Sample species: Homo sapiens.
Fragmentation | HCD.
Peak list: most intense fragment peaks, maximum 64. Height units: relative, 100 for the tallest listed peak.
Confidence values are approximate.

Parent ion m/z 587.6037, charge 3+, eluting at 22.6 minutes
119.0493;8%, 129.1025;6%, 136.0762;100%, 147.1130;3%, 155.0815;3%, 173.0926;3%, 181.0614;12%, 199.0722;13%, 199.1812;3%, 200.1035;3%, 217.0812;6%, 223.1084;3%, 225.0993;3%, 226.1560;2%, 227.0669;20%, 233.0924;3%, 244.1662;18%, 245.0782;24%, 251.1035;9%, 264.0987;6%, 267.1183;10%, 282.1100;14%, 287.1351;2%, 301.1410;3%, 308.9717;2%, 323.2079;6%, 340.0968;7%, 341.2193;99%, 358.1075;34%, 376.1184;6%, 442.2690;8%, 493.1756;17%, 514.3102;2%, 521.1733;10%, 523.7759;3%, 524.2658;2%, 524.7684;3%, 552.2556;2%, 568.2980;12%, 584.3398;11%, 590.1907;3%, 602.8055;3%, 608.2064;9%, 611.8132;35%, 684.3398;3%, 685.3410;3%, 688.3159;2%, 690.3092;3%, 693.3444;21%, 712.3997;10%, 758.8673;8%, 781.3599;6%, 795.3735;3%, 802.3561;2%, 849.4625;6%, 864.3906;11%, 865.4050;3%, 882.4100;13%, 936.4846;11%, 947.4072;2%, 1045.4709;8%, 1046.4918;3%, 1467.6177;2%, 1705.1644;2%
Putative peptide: EDMYSAQSHQAATPPK (0.99)
Modified residues: none
Calculated monoisotopic mass: 1759.7835 Da
Explained intensity: 75%
Bond coverage: 12 of 15
Protein: G-protein coupled receptor family C group 5 member C (GPRC5C, Q9NQ84)
Organism: Homo sapiens
Residues whose order the peaks leave open: E1-D2, A6-Q7
Annotated peaks: 129.1025: y1-H2O | 136.0762: Y immonium | 147.1130: y1 | 155.0815: internal-AT-H2O | 173.0926: internal-AT | 200.1035: internal-AQ | 217.0812: a2 | 223.1084: internal-YS-CO | 225.0993: internal-SH | 226.1560: y2-H2O | 227.0669: b2-H2O | 233.0924: internal-YS-H2O | 244.1662: y2 | 245.0782: b2 | 251.1035: internal-YS | 287.1351: internal-SAQ | 323.2079: y3-H2O | 341.2193: y3 | 358.1075: b3-H2O | 376.1184: b3 | 442.2690: y4 | 521.1733: b4-H2O | 523.7759: y10-H2O++ | 524.2658: y10-NH3++ | 524.7684: y10-NH3++ M+1 | 568.2980: y11++ | 584.3398: y6 | 602.8055: y12-H2O++ | 608.2064: b5-H2O | 611.8132: y12++ | 684.3398: y13-H2O++ | 693.3444: y13++ | 712.3997: y7 | 758.8673: y14++ | 849.4625: y8 | 936.4846: y9